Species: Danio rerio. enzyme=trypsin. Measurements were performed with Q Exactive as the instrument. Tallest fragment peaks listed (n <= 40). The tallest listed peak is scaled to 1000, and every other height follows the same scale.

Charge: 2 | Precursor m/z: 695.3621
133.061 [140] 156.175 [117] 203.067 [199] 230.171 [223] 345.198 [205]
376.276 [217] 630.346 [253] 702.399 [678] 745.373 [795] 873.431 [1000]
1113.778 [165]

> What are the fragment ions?
y1 = 133.061; y2-NH3 = 203.067; whole tag = 230.171; b1 = 345.198; b3 = 630.346; b4 = 745.373; b5 = 873.431

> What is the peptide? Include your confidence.
[+229.1629]-DWVDQILASN
How sure: confident, 99%
Runners-up: n/a